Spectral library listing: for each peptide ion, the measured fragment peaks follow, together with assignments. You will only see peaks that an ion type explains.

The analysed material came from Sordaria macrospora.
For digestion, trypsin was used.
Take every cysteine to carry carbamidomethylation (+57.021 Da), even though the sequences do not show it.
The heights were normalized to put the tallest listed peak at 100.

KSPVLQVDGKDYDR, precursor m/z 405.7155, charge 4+
<peaks>
136.076=13 imm. Y,
169.135=9 internal PV-CO,
175.119=59 y1+,
185.092=6 internal SP,
186.124=13 internal GK,
197.128=14 internal PV,
198.124=4 b2-H2O+,
215.103=6 internal VD,
216.134=4 b2+,
242.149=8 internal LQ,
284.161=15 internal SPV,
301.152=6 internal DGK,
310.213=12 internal PVL,
313.185=5 b3+,
384.261=11 a4+,
394.246=9 b4-H2O+,
395.229=10 b4-NH3+,
412.256=65 b4+,
416.175=5 internal DGKD,
426.182=6 y7-NH3++,
453.209=46 y3+,
525.339=17 b5+,
539.252=7 y9-H2O++,
568.236=94 y4+,
696.333=16 y5+,
753.353=94 y6+,
868.376=100 y7+,
967.442=37 y8+,
1078.483=62 y9-NH3+
</peaks>
Estimated probability: 99%